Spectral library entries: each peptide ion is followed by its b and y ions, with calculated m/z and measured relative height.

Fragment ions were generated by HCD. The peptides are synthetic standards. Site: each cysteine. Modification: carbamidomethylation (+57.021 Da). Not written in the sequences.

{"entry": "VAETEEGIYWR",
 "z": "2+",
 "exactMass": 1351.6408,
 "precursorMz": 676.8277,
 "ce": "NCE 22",
 "m_z": [171.1128, 300.1554, 401.2031, 524.2616, 530.2457, 591.7749, 627.2935, 637.3456, 659.2883, 694.3671, 716.3098, 823.4097, 829.3938, 952.4523, 1053.5000, 1182.5426, 1253.5797],
 "rel_int": [0.91, 0.45, 0.18, 1.00, 0.36, 0.36, 0.09, 0.18, 0.45, 0.91, 0.18, 0.82, 0.27, 0.64, 1.00, 0.64, 0.27],
 "ann": ["b2", "b3", "b4", "y3", "b5", "y9++", "y10++", "y4", "b6", "y5", "b7", "y6", "b8", "y7", "y8", "y9", "y10"]}

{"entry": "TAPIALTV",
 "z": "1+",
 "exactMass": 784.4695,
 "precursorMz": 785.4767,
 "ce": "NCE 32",
 "m_z": [173.0921, 219.1339, 270.1448, 332.2180, 383.2289, 403.2551, 454.2660, 567.3501, 613.3920, 668.3978, 684.4291],
 "rel_int": [0.14, 0.39, 0.68, 0.04, 0.65, 0.06, 0.96, 0.48, 1.00, 0.13, 0.03],
 "ann": ["b2", "y2", "b3", "y3", "b4", "y4", "b5", "b6", "y6", "b7", "y7"]}

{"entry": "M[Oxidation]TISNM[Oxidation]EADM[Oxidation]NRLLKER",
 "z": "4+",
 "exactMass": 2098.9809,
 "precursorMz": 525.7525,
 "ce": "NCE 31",
 "m_z": [175.1190, 249.0903, 304.1616, 359.2062, 362.1744, 397.5485, 421.2276, 432.2565, 449.2065, 464.2418, 513.2535, 538.3057, 545.3406, 551.2679, 563.2494, 580.2786, 595.8192, 617.9732, 631.3377, 658.4246, 695.8590, 710.2848, 769.3767, 826.3982, 869.9142],
 "rel_int": [0.09, 0.18, 0.02, 0.02, 0.12, 0.03, 0.06, 0.05, 0.03, 0.07, 0.11, 0.24, 0.03, 0.07, 0.15, 0.13, 0.70, 0.07, 1.00, 0.02, 0.61, 0.06, 0.09, 0.04, 0.11],
 "ann": ["y1", "b2", "y2", "y8+++", "b3", "y9+++", "y10+++", "y3", "b4", "y11+++", "y12+++", "y8++", "y4", "y13+++", "b5", "y14+++", "y9++", "y15+++", "y10++", "y5", "y11++", "b6", "y12++", "y13++", "y14++"]}

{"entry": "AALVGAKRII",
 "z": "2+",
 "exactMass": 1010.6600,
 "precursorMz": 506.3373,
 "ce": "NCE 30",
 "m_z": [132.1019, 143.0815, 256.1656, 329.2239, 355.2340, 378.7581, 384.2480, 401.2871, 435.3002, 440.7900, 470.8188, 529.3820, 600.4191, 657.4406, 756.5090, 869.5931],
 "rel_int": [0.03, 0.10, 0.57, 0.08, 0.08, 0.43, 0.05, 0.03, 0.43, 0.04, 0.20, 0.09, 0.11, 1.00, 0.44, 0.08],
 "ann": ["y1", "b2", "b3", "y6++", "b4", "y7++", "b8++", "y3", "y8++", "b9++", "y9++", "y4", "y5", "y6", "y7", "y8"]}